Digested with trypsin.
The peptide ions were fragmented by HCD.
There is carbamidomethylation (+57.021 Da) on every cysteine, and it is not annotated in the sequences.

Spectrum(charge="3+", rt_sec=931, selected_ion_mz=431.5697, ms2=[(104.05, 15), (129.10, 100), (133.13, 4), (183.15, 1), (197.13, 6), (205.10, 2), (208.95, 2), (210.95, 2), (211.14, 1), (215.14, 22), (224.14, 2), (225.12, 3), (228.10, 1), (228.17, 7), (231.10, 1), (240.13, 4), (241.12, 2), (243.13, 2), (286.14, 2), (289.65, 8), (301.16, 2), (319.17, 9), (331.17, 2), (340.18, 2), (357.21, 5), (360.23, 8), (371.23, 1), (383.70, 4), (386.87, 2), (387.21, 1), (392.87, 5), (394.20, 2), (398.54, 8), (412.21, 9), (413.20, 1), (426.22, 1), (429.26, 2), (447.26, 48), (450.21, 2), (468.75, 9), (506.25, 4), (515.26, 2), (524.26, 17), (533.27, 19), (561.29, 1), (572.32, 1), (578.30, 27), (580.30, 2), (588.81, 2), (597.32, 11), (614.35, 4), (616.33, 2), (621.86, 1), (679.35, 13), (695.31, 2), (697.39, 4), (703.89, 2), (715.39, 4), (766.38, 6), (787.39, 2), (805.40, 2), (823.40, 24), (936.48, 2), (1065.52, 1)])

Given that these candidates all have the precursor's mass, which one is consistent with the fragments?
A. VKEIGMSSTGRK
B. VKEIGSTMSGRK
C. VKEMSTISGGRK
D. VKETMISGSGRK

B, that is, VKEIGSTMSGRK. Count the b and y ions that match: 12 for A, 20 for B, 8 for C and 10 for D.

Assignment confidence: 99%
Matched peaks: imm M 104.05, y1-H2O 129.10, b2-NH3 211.14, EI-CO internal 215.14, y4^2+ 224.14, EI-H2O internal 225.12, b2 228.17, EI internal 243.13, y5^2+ 289.65, SGR internal 301.16, y6-H2O^2+ 331.17, y6^2+ 340.18, b3 357.21, y3 360.23, KEI internal 371.23, y7^2+ 383.70, y11^3+ 398.54, y8^2+ 412.21, y4-H2O 429.26, y4 447.26, y9^2+ 468.75, y10-H2O^2+ 524.26, y10^2+ 533.27, y5 578.30, y11-NH3^2+ 588.81, y11^2+ 597.32, b6 614.35, y6 679.35, b7-H2O 697.39, b7 715.39, y7 766.38, y8-H2O 805.40, y8 823.40, y9 936.48, y10 1065.52